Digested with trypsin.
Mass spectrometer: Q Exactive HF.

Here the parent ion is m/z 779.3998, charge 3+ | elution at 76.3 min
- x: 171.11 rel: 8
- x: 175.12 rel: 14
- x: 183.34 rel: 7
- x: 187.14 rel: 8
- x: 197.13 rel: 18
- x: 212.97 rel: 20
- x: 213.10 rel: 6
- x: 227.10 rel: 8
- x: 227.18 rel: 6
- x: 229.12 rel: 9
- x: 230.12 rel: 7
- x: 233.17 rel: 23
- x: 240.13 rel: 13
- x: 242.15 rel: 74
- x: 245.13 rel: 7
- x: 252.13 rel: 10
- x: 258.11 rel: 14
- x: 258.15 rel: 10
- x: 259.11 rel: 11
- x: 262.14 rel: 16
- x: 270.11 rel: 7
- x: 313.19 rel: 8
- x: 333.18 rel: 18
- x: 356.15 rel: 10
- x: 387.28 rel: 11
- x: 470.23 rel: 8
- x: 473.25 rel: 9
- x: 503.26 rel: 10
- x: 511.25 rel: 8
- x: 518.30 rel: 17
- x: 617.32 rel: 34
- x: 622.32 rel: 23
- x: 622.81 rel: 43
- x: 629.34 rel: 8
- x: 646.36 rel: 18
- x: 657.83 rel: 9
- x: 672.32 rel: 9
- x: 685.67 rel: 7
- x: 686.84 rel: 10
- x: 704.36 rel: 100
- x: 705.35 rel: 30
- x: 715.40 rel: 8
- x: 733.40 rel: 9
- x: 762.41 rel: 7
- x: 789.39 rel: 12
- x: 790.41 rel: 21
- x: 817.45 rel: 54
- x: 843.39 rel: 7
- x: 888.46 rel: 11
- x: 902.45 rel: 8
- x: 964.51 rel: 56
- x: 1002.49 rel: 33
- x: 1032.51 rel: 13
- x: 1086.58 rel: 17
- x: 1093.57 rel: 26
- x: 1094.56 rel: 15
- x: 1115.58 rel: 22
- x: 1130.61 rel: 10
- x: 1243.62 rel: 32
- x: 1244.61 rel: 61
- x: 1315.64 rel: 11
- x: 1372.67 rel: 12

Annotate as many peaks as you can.
y2 +DK: 262.14
y3 +A: 333.18
y6 +GNL: 617.32
y7 +S: 704.36
y8 +I: 817.45
y9 +F: 964.51
y10 +E: 1093.57
b2 +KE: 258.15
b4 +FL: 518.30
b5 +Q: 646.36
b6 +S: 733.40
b7 +G: 790.41
b9 +PD: 1002.49
b10 +L: 1115.58
b11 +Q: 1243.62
b11^2: 622.32
b12 +E: 1372.67
b12^2: 686.84
b2-H2O: 240.13
b5-NH3: 629.34
internal DL: 229.12
internal QE-CO: 230.12
internal LQ: 242.15
internal QE: 258.11
internal SGN: 259.11
internal GPD: 270.11

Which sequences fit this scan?
KEFLQSGPDLQEFISGNLADK
Assignment confidence: very high, 99%